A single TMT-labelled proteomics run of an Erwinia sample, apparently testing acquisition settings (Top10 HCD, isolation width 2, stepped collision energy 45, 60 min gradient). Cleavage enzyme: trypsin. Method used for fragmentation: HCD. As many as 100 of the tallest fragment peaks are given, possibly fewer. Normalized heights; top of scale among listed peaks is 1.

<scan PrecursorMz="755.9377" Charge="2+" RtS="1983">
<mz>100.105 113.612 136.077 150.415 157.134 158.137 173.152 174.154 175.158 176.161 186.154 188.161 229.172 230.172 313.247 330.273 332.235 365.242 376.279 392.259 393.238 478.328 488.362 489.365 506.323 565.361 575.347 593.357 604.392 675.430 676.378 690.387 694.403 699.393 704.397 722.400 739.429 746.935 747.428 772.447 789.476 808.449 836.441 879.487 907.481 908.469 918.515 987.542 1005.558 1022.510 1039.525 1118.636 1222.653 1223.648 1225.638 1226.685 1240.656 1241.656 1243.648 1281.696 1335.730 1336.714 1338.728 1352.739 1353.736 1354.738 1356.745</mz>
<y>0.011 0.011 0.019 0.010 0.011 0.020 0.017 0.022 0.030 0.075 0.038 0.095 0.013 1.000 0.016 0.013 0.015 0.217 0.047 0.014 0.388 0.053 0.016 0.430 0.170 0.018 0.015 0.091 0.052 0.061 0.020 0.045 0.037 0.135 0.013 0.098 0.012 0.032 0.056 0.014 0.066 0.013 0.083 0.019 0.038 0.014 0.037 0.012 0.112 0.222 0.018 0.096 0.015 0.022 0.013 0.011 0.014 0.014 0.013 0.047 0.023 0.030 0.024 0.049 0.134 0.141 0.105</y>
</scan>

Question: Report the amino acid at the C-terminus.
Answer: L/I (leucine or isoleucine).

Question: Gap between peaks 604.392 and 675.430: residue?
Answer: Spacing 71.038 -> alanine (A), residue mass 71.037.

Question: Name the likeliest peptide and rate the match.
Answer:
1) [+229.1629]-YLSENADK[+229.1629]L (prob. 99%)

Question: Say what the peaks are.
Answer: 136.077 [Imm-Y], 230.172 [cleaved tag], 365.242 [a1], 393.238 [b1], 478.328 [a2], 489.365 [y2], 506.323 [b2], 565.361 [a3], 575.347 [b3-H2O], 593.357 [b3], 604.392 [y3], 675.430 [y4], 690.387 [b8^2], 694.403 [a4], 722.400 [b4], 746.935 [precursor-H2O^2], 747.428 [precursor-NH3^2], 772.447 [y5-NH3], 789.476 [y5], 808.449 [a5], 836.441 [b5], 879.487 [a6], 907.481 [b6], 918.515 [y6], 987.542 [y7-H2O], 1005.558 [y7], 1022.510 [b7], 1118.636 [y8]

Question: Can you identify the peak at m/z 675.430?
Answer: m/z 675.430 is identified as y4, representing the last 4 residues (ADKL), charge 1+.

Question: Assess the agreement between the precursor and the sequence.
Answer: The theoretical value, m/z 755.9295, yields a relative error of +10.8 ppm.